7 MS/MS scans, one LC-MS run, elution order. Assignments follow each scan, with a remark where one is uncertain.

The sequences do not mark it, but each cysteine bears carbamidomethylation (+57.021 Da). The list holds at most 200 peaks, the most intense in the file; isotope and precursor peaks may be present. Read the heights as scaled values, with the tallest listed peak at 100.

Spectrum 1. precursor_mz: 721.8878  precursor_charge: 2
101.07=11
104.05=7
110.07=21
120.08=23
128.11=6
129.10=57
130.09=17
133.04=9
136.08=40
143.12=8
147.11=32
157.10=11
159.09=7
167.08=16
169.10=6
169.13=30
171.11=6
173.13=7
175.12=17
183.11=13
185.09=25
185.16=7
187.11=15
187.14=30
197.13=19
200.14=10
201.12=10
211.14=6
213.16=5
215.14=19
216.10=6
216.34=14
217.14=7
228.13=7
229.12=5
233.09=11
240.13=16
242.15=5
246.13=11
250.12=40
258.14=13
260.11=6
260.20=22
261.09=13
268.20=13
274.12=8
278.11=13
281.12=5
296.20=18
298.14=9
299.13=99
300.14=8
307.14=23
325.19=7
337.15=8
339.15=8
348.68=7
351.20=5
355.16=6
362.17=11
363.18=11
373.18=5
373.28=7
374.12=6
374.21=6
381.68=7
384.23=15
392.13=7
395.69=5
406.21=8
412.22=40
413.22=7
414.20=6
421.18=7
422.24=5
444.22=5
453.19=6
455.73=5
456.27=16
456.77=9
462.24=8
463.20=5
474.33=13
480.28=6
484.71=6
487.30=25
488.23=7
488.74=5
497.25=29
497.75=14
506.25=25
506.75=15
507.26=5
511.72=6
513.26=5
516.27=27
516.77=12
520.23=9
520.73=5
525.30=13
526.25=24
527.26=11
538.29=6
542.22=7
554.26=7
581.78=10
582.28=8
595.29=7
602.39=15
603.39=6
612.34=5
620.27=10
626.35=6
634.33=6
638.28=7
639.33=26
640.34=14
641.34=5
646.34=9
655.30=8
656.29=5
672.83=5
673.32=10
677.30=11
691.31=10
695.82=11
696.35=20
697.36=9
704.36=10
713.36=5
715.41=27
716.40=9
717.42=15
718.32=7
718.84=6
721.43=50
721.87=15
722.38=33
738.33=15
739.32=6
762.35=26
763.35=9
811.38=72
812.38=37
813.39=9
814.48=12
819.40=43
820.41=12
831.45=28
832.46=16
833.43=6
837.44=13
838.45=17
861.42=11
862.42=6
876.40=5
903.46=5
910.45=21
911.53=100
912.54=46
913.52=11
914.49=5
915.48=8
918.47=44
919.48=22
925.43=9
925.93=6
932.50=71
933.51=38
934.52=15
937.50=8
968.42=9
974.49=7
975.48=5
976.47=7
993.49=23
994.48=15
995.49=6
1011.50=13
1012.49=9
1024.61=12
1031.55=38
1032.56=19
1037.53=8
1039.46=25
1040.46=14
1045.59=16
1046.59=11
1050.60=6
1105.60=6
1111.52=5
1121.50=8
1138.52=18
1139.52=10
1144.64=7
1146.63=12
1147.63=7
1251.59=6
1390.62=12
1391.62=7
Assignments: 147.11 y1 +K, 307.14 y2 +C, 406.21 y3 +V, 819.40 y7, 918.47 y8 +V, 1031.55 y9 +L, 1144.64 y10 +I, 185.09 b2 +(+42.01)-AA, 299.13 b3 +N, 412.22 b4 +I, 525.30 b5 +L, 129.10 y1-H2O, 130.09 y1-NH3, 373.18 y6-NH3²⁺, 167.08 b2-H2O, 281.12 b3-H2O, 157.10 a2, 384.23 a4, 414.20 int. GENL, 133.04 imm. C(cam), 300.14 b3 M+1, 413.22 b4 M+1, 820.41 y7 M+1, 919.48 y8 M+1, 1032.56 y9 M+1
Match: (+42.01)-AANILVGENLVCK
Reliability: good, 90%
Could also be: n/a
Chemical formula: C62H107N17O20S | Precursor error: +0.8 ppm | Matched intensity: 20% | From protein: Proto-oncogene tyrosine-protein kinase Src (Src, P05480) | Residues: 391-403

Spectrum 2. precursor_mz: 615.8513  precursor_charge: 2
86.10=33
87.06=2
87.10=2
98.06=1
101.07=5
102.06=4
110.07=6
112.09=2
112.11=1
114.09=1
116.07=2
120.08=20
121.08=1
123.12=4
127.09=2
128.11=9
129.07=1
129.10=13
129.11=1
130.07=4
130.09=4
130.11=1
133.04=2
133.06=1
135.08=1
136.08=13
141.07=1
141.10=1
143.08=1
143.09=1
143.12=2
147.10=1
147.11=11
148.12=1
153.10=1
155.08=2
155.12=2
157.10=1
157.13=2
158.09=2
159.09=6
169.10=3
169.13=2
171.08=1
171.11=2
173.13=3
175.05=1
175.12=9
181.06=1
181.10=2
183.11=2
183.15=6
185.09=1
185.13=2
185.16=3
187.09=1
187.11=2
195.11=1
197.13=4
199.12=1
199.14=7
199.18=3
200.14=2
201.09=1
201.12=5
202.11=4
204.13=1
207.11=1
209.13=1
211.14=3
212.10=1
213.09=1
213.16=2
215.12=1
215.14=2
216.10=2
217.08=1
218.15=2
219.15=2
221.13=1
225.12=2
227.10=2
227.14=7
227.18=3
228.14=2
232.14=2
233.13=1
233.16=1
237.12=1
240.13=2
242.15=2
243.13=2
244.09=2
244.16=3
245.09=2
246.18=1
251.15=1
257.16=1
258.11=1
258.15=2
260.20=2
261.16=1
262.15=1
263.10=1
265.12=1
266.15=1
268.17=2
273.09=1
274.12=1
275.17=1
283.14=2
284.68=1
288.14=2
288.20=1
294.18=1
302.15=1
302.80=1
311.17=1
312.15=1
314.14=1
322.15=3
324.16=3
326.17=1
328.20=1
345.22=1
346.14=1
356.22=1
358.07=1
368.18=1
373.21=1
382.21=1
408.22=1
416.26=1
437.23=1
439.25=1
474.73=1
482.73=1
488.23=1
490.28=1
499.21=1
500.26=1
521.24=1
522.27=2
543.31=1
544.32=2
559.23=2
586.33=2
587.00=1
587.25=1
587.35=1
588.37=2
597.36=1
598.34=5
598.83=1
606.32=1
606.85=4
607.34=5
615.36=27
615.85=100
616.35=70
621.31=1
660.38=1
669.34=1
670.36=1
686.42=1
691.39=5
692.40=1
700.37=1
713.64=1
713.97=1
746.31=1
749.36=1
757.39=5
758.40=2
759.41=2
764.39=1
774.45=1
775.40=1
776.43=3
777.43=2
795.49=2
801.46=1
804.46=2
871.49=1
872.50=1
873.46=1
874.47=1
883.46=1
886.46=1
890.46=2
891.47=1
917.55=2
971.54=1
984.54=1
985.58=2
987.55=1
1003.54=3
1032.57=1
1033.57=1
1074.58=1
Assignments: 175.12 y1 +R, 232.14 y2 +G, 345.22 y3 +L, 416.26 y4 +A, 544.32 y5 +Q, 691.39 y6 +F, 804.46 y7 +L, 917.55 y8 +L, 1032.57 y9 +D, 314.14 b2 +(+42.01)-RD, 408.22 b6²⁺, 886.46 b7 +A, 158.09 y1-NH3, 215.12 y2-NH3, 328.20 y3-NH3, 670.36 b5-NH3, 606.85 precursor-H2O²⁺, 607.34 precursor-NH3²⁺, 615.85 precursor²⁺, 242.15 int. ALG, 86.10 imm. L/I, 101.07 imm. Q, 112.09 imm. R-NH3, 120.08 imm. F, 129.11 imm. R, 87.10 imm. L/I M+1, 121.08 imm. F M+1, 616.35 precursor²⁺ M+1, 1033.57 y9 M+1
Match: (+42.01)-RDLLFQALGR
Reliability: fair, 75%
Could also be: none of these [speculative, 25%]

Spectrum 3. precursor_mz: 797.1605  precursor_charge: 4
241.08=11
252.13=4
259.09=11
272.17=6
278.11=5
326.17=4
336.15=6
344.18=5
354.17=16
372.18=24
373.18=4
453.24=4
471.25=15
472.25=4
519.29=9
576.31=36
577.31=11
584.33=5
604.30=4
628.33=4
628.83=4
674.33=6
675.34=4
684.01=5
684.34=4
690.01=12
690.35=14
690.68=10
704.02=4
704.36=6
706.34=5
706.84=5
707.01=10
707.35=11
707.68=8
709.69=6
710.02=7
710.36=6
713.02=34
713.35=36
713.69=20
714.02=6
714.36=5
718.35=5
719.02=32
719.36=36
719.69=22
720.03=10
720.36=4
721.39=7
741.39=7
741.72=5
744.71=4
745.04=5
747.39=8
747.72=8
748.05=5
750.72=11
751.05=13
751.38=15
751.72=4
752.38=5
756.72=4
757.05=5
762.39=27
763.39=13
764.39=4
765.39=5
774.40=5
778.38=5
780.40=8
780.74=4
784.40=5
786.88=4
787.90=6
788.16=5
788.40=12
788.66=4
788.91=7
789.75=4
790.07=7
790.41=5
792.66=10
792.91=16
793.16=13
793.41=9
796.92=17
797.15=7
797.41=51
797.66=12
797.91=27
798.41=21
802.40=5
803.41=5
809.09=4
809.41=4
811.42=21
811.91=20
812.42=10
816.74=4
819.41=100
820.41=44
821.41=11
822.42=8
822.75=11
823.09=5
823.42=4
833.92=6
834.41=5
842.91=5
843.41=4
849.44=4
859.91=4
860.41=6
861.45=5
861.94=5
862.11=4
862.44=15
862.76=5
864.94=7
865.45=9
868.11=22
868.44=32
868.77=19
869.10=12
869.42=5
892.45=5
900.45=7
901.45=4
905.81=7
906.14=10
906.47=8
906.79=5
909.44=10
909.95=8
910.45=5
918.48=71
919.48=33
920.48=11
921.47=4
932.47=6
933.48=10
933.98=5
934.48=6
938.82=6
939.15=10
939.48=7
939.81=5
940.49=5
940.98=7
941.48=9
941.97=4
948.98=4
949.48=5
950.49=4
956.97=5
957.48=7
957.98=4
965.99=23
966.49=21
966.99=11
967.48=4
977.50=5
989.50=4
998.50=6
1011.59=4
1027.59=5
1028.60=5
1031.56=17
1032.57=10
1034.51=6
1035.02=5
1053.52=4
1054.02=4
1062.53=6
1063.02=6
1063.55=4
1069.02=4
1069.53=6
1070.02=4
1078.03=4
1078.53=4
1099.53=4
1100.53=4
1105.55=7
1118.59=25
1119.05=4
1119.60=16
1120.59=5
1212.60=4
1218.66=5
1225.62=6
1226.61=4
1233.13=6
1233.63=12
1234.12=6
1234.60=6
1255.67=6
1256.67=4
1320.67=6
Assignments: 519.29 y5, 576.31 y6 +G, 762.39 y7 +W, 819.41 y8 +G, 918.48 y9 +V, 1031.56 y10 +I, 1118.59 y11 +S, 1255.67 y12 +H, 628.33 y12²⁺, 864.94 y16²⁺, 933.48 y17²⁺ +H, 803.41 y22³⁺, 1233.13 y23²⁺ +G, 868.11 y24³⁺ +H, 905.81 y25³⁺ +L, 938.82 y26³⁺ +V, 704.36 y26⁴⁺, 259.09 b2 +(+42.01)-ES, 372.18 b3 +I, 471.25 b4 +V, 584.33 b5 +L, 721.39 b6 +H, 849.44 b8 +GA, 1320.67 b12, 859.91 b15²⁺ +HTC, 909.44 b16²⁺ +V, 965.99 b17²⁺ +L, 1034.51 b18²⁺ +H, 690.01 b18³⁺, 1078.03 b19²⁺ +S, 719.02 b19³⁺, 756.72 b20³⁺ +I, 789.75 b21³⁺ +V, 1053.52 y19-NH3²⁺, 241.08 b2-H2O, 354.17 b3-H2O, 453.24 b4-H2O, 932.47 b9-H2O, 956.97 b17-H2O²⁺, 957.48 b17-NH3²⁺, 1069.02 b19-H2O²⁺, 1069.53 b19-NH3²⁺, 344.18 a3, 792.66 precursor-H2O⁴⁺, 792.91 precursor-NH3⁴⁺, 373.18 b3 M+1, 472.25 b4 M+1, 577.31 y6 M+1, 690.35 b18³⁺ M+1, 690.68 b18³⁺ M+2, 719.36 b19³⁺ M+1, 719.69 b19³⁺ M+2, 720.03 b19³⁺ M+3, 757.05 b20³⁺ M+1, 763.39 y7 M+1, 790.07 b21³⁺ M+1, 790.41 b21³⁺ M+2, 793.16 precursor-NH3⁴⁺ M+1, 793.41 precursor-NH3⁴⁺ M+2, 820.41 y8 M+1, 821.41 y8 M+2, 822.42 y8 M+3, 860.41 b15²⁺ M+1, 865.45 y16²⁺ M+1, 868.44 y24³⁺ M+1, 868.77 y24³⁺ M+2, 869.10 y24³⁺ M+3, 906.14 y25³⁺ M+1, 906.47 y25³⁺ M+2, 909.95 b16²⁺ M+1, 910.45 b16²⁺ M+2, 919.48 y9 M+1, 920.48 y9 M+2, 933.98 y17²⁺ M+1, 934.48 y17²⁺ M+2, 939.15 y26³⁺ M+1, 939.48 y26³⁺ M+2, 939.81 y26³⁺ M+3, 957.98 b17-NH3²⁺ M+1, 966.49 b17²⁺ M+1, 966.99 b17²⁺ M+2, 1032.57 y10 M+1, 1035.02 b18²⁺ M+1, 1054.02 y19-NH3²⁺ M+1, 1078.53 b19²⁺ M+1, 1119.60 y11 M+1, 1120.59 y11 M+2, 1233.63 y23²⁺ M+1, 1234.12 y23²⁺ M+2, 1256.67 y12 M+1
Match: (+42.01)-ESIVLHGATLQEHTCVLHSIVGWGSTVGR
Reliability: fair, 80%
Could also be: none of these [speculative, 20%]

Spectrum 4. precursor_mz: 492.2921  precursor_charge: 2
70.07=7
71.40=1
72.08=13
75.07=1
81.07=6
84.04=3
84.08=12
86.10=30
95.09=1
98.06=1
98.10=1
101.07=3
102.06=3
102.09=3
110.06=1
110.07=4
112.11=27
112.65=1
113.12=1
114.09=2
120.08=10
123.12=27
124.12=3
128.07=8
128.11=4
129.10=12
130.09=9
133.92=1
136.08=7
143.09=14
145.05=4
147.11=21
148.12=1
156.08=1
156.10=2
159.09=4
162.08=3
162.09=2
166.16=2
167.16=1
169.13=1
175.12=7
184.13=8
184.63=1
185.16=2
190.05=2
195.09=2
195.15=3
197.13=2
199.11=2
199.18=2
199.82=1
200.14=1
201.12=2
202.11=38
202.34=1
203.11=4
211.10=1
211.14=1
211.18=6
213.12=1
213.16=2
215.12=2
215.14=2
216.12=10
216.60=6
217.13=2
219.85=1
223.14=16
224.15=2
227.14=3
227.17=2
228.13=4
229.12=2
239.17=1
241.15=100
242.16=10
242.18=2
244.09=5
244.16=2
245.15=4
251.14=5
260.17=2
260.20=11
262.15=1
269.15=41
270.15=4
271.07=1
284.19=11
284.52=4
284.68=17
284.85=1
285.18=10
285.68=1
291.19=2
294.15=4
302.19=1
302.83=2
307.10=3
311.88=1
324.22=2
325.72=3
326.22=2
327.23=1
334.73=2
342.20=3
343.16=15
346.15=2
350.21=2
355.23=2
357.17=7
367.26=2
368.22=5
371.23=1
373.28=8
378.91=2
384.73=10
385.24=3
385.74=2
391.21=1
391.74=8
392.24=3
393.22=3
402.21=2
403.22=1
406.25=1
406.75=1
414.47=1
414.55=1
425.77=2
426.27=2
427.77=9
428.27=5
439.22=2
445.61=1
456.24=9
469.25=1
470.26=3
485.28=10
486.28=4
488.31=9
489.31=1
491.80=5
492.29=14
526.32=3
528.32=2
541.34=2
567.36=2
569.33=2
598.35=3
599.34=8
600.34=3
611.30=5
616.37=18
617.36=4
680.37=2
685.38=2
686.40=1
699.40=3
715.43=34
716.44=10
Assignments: 147.11 y1 +K, 260.20 y2 +L, 373.28 y3 +L, 488.31 y4 +D, 616.37 y5 +Q, 715.43 y6 +V, 269.15 b2 +(+26.02)-EL, 368.22 b3 +V, 611.30 b5 +QD, 129.10 y1-H2O, 130.09 y1-NH3, 242.18 y2-H2O, 598.35 y5-H2O, 599.34 y5-NH3, 251.14 b2-H2O, 350.21 b3-H2O, 128.07 a1, 241.15 a2, 492.29 precursor²⁺, 185.16 int. LV-CO, 199.18 int. LL-CO, 200.14 int. VQ-CO, 201.12 int. DL-CO, 213.16 int. LV, 227.17 int. LL, 228.13 int. VQ, 229.12 int. DL, 244.09 int. QD, 342.20 int. DLL, 343.16 int. VQD, 357.17 int. QDL, 456.24 int. LVQD, 470.26 int. QDLL, 72.08 imm. V, 84.04 imm. E-H2O, 84.08 imm. K-NH3, 86.10 imm. L/I, 101.07 imm. Q, 102.06 imm. E, 148.12 y1 M+1, 242.16 a2 M+1, 270.15 b2 M+1, 489.31 y4 M+1, 600.34 y5-NH3 M+1, 617.36 y5 M+1, 716.44 y6 M+1
Match: (+26.02)-ELVQDLLK
Reliability: fair, 75%
Could also be: none of these [speculative, 25%]

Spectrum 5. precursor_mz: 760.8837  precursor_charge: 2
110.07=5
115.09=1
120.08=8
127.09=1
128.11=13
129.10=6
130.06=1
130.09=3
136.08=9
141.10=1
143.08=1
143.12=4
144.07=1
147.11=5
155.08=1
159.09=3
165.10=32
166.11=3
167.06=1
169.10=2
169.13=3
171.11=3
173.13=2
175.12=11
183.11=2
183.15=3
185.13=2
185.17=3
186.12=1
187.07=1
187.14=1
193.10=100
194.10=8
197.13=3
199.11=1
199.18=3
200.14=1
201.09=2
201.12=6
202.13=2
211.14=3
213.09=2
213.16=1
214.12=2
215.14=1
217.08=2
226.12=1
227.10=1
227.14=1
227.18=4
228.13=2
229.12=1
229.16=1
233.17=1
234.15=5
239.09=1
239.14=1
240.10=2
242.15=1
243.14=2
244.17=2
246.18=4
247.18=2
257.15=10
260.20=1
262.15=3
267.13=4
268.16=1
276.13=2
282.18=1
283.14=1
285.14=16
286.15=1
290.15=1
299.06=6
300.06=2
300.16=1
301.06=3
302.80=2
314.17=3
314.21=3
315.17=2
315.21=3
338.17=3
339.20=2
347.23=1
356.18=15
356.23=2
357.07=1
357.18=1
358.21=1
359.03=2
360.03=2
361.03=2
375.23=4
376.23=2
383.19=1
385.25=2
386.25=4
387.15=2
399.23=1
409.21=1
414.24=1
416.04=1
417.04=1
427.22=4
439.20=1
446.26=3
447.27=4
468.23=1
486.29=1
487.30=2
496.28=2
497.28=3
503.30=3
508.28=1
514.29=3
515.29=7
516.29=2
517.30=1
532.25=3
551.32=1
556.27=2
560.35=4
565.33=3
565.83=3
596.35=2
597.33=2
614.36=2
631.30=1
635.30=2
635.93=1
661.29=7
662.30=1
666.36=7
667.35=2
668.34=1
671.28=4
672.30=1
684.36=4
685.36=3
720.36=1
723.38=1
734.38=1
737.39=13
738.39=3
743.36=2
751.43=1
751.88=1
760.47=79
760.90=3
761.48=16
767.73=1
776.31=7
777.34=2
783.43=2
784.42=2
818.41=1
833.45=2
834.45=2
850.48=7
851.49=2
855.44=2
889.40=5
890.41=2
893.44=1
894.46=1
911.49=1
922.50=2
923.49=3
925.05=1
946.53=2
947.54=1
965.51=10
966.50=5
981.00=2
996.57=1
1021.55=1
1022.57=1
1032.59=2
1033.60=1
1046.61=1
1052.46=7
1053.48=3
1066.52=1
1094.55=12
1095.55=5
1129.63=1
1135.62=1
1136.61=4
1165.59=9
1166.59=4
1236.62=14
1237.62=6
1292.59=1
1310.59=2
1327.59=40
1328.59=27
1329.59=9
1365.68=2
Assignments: 175.12 y1 +R, 262.15 y2 +S, 503.30 y4 +QL, 666.36 y5 +Y, 737.39 y6 +A, 850.48 y7 +I, 965.51 y8 +D, 1094.55 y9 +E, 1165.59 y10 +A, 1236.62 y11 +A, 285.14 b2 +(+42.01)-LE, 356.18 b3 +A, 427.22 b4 +A, 358.21 y3-NH3, 833.45 y7-NH3, 267.13 b2-H2O, 338.17 b3-H2O, 409.21 b4-H2O, 128.11 a1, 257.15 a2, 751.88 precursor-H2O²⁺, 387.15 int. AAED, 136.08 imm. Y, 286.15 b2 M+1, 667.35 y5 M+1, 738.39 y6 M+1, 834.45 y7-NH3 M+1, 851.49 y7 M+1, 1095.55 y9 M+1, 1166.59 y10 M+1, 1237.62 y11 M+1
Match: (+42.01)-LEAAEDIAYQLSR
Reliability: good, 85%
Could also be: none of these [speculative, 15%]
Chemical formula: C66H105N17O24 | Precursor error: +0.7 ppm | Matched intensity: 23%

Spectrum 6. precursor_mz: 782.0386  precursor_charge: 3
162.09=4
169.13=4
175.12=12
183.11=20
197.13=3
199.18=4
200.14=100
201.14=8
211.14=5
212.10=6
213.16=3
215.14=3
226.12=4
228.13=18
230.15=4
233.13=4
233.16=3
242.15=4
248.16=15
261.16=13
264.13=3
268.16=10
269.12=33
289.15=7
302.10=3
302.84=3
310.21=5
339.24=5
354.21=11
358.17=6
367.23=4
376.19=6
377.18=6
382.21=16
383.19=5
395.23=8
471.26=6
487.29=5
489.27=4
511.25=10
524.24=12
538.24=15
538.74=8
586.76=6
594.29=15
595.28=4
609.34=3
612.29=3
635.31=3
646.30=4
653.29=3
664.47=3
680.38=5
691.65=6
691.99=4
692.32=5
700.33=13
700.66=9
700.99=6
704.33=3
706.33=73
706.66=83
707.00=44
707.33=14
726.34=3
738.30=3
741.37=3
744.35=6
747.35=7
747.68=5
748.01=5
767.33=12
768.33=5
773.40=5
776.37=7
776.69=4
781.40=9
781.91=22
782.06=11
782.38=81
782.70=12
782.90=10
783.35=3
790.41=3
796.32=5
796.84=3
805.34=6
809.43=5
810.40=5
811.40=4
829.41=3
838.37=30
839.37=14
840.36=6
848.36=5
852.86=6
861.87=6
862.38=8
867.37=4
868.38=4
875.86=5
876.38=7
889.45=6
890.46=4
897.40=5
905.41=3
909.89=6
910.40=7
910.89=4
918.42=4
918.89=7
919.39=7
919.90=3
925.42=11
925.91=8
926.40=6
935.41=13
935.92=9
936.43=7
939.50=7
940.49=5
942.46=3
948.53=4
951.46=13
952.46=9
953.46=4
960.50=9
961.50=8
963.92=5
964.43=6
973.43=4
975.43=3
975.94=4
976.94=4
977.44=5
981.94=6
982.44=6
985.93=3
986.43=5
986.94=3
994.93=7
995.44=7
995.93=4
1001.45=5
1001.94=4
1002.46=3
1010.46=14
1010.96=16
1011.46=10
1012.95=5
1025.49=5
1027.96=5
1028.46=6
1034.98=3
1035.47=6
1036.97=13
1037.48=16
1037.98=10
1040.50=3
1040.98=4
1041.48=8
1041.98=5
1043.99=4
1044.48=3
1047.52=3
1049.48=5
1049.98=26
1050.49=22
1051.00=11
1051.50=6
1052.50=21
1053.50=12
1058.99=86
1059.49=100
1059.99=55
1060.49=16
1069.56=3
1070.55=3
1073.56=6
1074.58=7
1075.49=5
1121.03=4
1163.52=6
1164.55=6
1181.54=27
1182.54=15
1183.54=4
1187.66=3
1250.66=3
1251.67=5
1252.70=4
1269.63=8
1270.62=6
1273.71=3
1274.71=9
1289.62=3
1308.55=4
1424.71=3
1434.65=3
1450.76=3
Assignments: 248.16 y2 +TK, 395.23 y3 +F, 809.43 y7, 1269.63 y11, 635.31 y11²⁺, 875.86 y15²⁺, 925.42 y16²⁺ +V, 981.94 y17²⁺ +L, 1010.46 y18²⁺ +G, 1058.99 y19²⁺ +P, 706.33 y19³⁺, 228.13 b2 +NL, 382.21 b4 +PG, 1075.49 b10, 230.15 y2-H2O, 867.37 y15-NH3²⁺, 973.43 y17-NH3²⁺, 1001.45 y18-H2O²⁺, 1049.98 y19-H2O²⁺, 200.14 a2, 354.21 a4, 776.37 precursor-NH3³⁺, 268.16 int. LPG, 367.23 int. PGLV, 201.14 a2 M+1, 706.66 y19³⁺ M+1, 707.00 y19³⁺ M+2, 707.33 y19³⁺ M+3, 925.91 y16²⁺ M+1, 982.44 y17²⁺ M+1, 1010.96 y18²⁺ M+1, 1050.49 y19-H2O²⁺ M+1, 1051.00 y19-H2O²⁺ M+2, 1051.50 y19-H2O²⁺ M+3, 1059.49 y19²⁺ M+1, 1059.99 y19²⁺ M+2, 1060.49 y19²⁺ M+3
Match: NLPGLVQEGEPFSEEATLFTK with a calcium ion in place of two protons (+37.947 Da) (unlocalised)
Reliability: tentative, 40%
Could also be: none of these [tentative, 60%]

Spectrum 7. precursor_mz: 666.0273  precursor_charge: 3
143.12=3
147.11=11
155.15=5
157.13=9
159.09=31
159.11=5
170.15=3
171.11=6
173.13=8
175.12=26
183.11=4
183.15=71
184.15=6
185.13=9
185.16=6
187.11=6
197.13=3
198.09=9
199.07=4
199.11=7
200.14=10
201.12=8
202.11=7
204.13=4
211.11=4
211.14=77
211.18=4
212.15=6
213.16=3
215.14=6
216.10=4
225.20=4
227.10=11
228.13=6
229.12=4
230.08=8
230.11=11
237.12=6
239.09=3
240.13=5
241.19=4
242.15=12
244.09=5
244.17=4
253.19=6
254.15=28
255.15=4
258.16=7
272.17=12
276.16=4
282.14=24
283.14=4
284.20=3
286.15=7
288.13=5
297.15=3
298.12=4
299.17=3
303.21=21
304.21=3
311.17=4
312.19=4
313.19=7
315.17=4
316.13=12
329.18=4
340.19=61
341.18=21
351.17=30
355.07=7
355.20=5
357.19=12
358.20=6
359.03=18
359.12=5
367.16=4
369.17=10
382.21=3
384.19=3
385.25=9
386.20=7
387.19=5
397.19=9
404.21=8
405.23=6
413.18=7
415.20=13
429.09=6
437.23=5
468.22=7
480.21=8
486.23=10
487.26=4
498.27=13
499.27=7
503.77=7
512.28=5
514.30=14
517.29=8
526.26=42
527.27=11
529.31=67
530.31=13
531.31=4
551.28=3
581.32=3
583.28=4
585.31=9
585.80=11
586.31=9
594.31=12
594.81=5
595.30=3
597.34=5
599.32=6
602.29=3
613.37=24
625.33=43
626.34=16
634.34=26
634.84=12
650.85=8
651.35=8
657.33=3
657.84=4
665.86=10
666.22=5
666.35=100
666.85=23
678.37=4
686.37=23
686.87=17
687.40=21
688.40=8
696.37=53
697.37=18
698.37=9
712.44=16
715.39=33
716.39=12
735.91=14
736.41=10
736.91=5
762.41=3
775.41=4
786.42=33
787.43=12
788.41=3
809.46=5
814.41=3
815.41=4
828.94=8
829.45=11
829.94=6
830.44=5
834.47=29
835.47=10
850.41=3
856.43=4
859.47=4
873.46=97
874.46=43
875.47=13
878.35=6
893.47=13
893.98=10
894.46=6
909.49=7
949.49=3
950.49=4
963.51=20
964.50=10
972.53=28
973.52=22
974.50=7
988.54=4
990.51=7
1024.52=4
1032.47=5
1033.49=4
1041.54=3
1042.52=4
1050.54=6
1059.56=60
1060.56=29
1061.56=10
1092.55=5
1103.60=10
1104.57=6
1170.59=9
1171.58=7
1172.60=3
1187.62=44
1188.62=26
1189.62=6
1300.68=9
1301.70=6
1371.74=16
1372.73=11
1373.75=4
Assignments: 175.12 y1 +R, 303.21 y2 +K, 529.31 y4 +PE, 715.39 y5 +W, 786.42 y6 +A, 873.46 y7 +S, 437.23 y7²⁺, 972.53 y8 +V, 1059.56 y9 +S, 1187.62 y10 +Q, 594.31 y10²⁺, 650.85 y11²⁺ +I, 1371.74 y12 +A, 686.37 y12²⁺, 735.91 y13²⁺ +V, 828.94 y14²⁺ +W, 893.47 y15²⁺ +E, 211.14 b2 +(+26.02)-LA, 340.19 b3 +E, 526.26 b4 +W, 625.33 b5 +V, 696.37 b6 +A, 809.46 b7 +I, 512.28 y4-NH3, 856.43 y7-NH3, 1041.54 y9-H2O, 1042.52 y9-NH3, 1170.59 y10-NH3, 585.31 y10-H2O²⁺, 585.80 y10-NH3²⁺, 678.37 b6-H2O, 183.15 a2, 312.19 a3, 498.27 a4, 597.34 a5, 143.12 int. VA-CO, 157.13 int. AI-CO, 159.11 int. SV-CO, 171.11 int. VA, 185.13 int. AI, 187.11 int. SV, 198.09 int. QS-H2O, 199.11 int. PE-CO, 216.10 int. QS, 227.10 int. PE, 242.15 int. IQ, 258.16 int. WV-CO, 284.20 int. VAI, 286.15 int. WV, 288.13 int. EW-CO, 297.15 int. QSV-H2O, 298.12 int. EW-H2O, 311.17 int. IQS-H2O, 313.19 int. AIQ, 315.17 int. QSV, 316.13 int. EW, 329.18 int. IQS, 355.20 int. PEK, 357.19 int. WVA, 397.19 int. EWV-H2O, 413.18 int. WPE, 415.20 int. EWV, 486.23 int. AEWV, 159.09 imm. W, 184.15 a2 M+1, 212.15 b2 M+1, 304.21 y2 M+1, 358.20 int. WVA M+1, 499.27 a4 M+1, 527.27 b4 M+1, 530.31 y4 M+1, 531.31 y4 M+2, 586.31 y10-NH3²⁺ M+1, 594.81 y10²⁺ M+1, 626.34 b5 M+1, 651.35 y11²⁺ M+1, 686.87 y12²⁺ M+1, 697.37 b6 M+1, 698.37 b6 M+2, 716.39 y5 M+1, 736.41 y13²⁺ M+1, 736.91 y13²⁺ M+2, 787.43 y6 M+1, 829.45 y14²⁺ M+1, 829.94 y14²⁺ M+2, 830.44 y14²⁺ M+3, 874.46 y7 M+1, 1060.56 y9 M+1, 1061.56 y9 M+2, 1171.58 y10-NH3 M+1, 1172.60 y10-NH3 M+2, 1188.62 y10 M+1, 1189.62 y10 M+2, 1372.73 y12 M+1
Match: (+26.02)-LAEWVAIQSVSAWPEKR
Reliability: good, 90%
Could also be: n/a
Precursor error: +1.1 ppm | Matched intensity: 61% | From protein: Cytosolic non-specific dipeptidase (Cndp2, Q9D1A2) | Residues: 22-38

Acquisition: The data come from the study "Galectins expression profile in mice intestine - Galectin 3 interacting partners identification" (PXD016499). organism=Mus musculus. Conditions of this sample: strain: C57BL/6; material: jejunum enterocytes. Enzyme used for proteolysis: trypsin. Spectra were acquired by HCD fragmentation.